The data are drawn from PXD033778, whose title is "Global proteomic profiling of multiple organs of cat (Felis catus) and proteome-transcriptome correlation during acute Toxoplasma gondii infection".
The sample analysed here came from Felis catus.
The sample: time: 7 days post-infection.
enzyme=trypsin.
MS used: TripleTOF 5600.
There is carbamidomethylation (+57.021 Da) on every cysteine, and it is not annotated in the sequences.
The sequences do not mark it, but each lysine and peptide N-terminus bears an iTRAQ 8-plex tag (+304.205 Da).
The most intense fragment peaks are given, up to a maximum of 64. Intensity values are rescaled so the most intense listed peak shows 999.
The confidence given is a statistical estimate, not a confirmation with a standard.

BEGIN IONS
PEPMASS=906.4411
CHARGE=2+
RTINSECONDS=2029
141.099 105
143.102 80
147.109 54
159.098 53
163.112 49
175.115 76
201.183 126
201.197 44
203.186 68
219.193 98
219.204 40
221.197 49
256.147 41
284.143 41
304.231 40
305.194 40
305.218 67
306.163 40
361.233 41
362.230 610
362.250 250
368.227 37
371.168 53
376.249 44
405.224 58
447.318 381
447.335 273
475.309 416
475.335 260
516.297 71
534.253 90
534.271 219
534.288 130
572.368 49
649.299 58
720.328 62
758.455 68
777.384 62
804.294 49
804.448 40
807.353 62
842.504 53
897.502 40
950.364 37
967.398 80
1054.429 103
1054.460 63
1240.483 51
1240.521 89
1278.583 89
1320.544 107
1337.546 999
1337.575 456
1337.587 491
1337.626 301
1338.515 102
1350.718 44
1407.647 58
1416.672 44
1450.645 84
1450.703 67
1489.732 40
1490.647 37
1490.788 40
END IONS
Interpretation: GLPWSCSADEVMR
Estimated probability: 99%
Modified residues: only the fixed ones
Formula: C70[13C]7H122N21[15N]O24S2
Precursor mass error: +1.5 ppm
Intensity explained: 39%
Cleavages seen: 11 of 12
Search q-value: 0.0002
Organism: Felis catus
Measured neutral mass: 1810.868 Da
Order taken from the database: M12-R13
Explained peaks:
m/z 306.163: y2
m/z 362.230: b1
m/z 371.168: internal PWS
m/z 405.224: y3
m/z 447.318: a2
m/z 475.309: b2
m/z 534.271: y4
m/z 572.368: b3
m/z 649.299: y5
m/z 720.328: y6
m/z 758.455: b4
m/z 807.353: y7
m/z 950.364: y8-NH3
m/z 967.398: y8
m/z 1054.429: y9
m/z 1240.521: y10
m/z 1320.544: y11-NH3
m/z 1337.575: y11
m/z 1407.647: b10
m/z 1450.645: y12